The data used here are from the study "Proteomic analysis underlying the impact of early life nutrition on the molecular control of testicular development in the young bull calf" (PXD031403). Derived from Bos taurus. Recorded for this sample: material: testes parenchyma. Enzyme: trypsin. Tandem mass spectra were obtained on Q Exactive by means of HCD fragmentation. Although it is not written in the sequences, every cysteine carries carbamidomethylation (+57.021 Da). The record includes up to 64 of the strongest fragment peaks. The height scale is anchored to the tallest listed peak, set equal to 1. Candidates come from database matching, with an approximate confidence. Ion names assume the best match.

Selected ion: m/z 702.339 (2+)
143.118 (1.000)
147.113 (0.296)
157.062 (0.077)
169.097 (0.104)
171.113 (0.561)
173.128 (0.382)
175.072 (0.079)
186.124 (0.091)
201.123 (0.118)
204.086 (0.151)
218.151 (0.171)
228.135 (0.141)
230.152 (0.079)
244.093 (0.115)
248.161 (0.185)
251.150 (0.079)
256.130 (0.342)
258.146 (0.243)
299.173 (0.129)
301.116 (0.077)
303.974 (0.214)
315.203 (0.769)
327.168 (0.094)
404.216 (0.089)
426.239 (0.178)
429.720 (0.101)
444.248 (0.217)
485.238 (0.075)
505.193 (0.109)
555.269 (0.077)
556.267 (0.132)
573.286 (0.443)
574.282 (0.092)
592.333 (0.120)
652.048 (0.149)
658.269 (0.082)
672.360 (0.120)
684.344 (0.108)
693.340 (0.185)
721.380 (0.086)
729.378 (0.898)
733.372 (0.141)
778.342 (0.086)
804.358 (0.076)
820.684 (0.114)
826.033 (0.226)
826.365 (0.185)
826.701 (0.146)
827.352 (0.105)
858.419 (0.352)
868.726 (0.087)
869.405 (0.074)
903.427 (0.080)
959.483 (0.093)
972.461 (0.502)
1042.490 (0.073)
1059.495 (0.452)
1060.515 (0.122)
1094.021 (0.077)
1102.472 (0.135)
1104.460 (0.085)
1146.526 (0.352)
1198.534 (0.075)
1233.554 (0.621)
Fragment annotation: 147.113: y(1), 218.151: y(2), 315.203: y(3), 444.248: y(4), 573.286: y(5), 672.360: y(6), 729.378: y(7), 858.419: y(8), 429.720: y(8)^2, 972.461: y(9), 1059.495: y(10), 1146.526: y(11), 1233.554: y(12), 171.113: b(2), 258.146: b(3), 201.123: y(2)-NH3, 426.239: y(4)-H2O, 555.269: y(5)-H2O, 556.267: y(5)-NH3, 327.168: b(4)-H2O, 658.269: b(7)-NH3, 143.118: a(2), 230.152: a(3), 693.340: precursor-H2O^2, 157.062: int(SS-H2O), 169.097: int(PA), 175.072: int(SS), 244.093: int(NE), 301.116: int(NEG)
Possible sequences:
* GISSSNEGVEEPAK | 99%
Mods: none; Elemental formula: C57H94N16O25; Matched intensity: 65%; Backbone bonds with an ion: 12 of 13; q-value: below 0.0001; From protein: CDKN2A interacting protein (CDKN2AIP, F1MTI2); Position in protein: 295-308; Protein's organism: Bos taurus